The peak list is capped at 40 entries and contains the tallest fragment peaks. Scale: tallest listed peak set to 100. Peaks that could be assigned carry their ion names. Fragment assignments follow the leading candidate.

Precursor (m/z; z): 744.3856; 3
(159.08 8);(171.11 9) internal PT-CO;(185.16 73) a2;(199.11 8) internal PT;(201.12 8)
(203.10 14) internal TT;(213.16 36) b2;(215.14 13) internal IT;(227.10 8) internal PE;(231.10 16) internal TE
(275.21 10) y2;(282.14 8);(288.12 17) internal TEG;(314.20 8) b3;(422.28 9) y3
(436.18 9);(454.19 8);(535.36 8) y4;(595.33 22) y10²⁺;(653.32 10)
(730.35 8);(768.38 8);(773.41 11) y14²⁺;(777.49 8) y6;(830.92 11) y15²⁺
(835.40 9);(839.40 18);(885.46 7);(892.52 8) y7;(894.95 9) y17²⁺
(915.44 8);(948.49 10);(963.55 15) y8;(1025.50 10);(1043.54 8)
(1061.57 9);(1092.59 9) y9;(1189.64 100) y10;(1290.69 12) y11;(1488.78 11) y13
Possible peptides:
- VITEGAN(deam)GPTTPEADEILFKK (0.98)
Mods: deamidation on N7
Chemical formula: C99H159N23O35
Precursor mass error: -0.9 ppm
Explained intensity: 75%
Bond coverage: 15 of 20
Measured neutral mass: 2230.135 Da
Order not shown by the fragments: V1-I2, G5-A6, P9-T10, E16-I17

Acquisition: Proteins were digested with trypsin. Run on Q Exactive Plus, fragmented with HCD.